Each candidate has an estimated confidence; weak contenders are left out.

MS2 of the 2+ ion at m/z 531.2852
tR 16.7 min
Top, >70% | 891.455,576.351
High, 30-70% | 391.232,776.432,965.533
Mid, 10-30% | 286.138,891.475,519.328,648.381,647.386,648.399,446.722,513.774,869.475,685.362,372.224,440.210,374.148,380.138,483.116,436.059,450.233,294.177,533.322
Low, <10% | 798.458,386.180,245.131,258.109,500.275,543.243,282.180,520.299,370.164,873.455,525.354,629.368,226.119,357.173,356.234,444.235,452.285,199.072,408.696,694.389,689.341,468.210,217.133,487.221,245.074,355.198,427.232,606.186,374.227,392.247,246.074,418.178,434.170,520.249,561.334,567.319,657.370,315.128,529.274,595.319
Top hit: GLN[Deamidated]EAGKPFK (confident)
Error: +0.5 ppm; Explained intensity: 45%; Bonds covered: 7 of 9; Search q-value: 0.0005; Protein match: PepSY domain-containing protein (BruAb2_0226, Q579L7); Location: 23-32
Fragment annotation:
891.455 y8
576.351 y5
391.232 y3
776.432 y7
286.138 b3
519.328 y4
647.386 y6
294.177 y2
258.109 int(EAG)
543.243 b6
873.455 y8-H2O
468.210 b5-H2O

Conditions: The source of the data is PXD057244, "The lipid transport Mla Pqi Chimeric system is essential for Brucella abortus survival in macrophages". Organism(s): Brucella abortus. The sample: material: cell lysate; extract: Strep-tag affinity pull-down of MpcA (MagStrep XT beads). Protease used: trypsin. These spectra were measured on timsTOF Pro.